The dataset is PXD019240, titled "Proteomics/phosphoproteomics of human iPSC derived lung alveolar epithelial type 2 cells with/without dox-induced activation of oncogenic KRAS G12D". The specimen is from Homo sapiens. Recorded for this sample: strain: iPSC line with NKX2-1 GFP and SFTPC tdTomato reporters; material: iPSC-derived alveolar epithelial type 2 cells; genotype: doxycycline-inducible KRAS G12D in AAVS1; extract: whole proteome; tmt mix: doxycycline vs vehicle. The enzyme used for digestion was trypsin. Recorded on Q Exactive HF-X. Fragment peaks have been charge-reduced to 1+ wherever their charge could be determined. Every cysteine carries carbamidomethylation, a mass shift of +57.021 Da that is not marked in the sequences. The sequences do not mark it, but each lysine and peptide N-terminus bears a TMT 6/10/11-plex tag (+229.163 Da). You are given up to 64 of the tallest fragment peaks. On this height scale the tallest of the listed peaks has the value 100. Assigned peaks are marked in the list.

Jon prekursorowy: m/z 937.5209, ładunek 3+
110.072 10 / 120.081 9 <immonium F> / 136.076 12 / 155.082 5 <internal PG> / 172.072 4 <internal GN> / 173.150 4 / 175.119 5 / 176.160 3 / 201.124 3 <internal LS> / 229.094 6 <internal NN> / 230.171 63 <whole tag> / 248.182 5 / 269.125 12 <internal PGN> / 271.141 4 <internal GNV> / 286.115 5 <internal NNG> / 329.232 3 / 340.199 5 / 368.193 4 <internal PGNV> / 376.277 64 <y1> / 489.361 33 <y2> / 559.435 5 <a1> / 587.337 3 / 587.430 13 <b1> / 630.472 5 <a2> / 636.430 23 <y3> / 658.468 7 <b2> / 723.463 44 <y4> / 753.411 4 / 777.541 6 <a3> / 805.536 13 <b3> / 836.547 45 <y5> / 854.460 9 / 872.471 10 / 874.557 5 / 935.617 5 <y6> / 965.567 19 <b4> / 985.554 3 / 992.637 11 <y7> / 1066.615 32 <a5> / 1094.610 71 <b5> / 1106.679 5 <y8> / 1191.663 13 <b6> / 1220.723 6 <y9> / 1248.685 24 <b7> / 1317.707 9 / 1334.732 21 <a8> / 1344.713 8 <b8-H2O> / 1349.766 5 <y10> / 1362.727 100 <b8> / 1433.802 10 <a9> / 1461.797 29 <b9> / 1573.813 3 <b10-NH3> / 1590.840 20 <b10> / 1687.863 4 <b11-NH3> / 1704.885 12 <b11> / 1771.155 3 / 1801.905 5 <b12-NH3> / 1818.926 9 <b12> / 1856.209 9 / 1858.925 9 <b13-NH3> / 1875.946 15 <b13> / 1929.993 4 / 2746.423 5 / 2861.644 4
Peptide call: KAFCEPGNVENNGVLSFIK
Certainty: 0.99
Elemental formula: C118[13C]12H207N28[15N]3O35S
Theoretical neutral mass: 2809.5405 Da
Mass error: +0.1 ppm
Bond coverage: 18 of 18
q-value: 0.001
Source protein: Tyrosine--tRNA ligase, cytoplasmic (YARS1, P54577)
Organism: Homo sapiens
Precursor neutral mass: 2809.541 Da
Order not fixed by the main ion series: none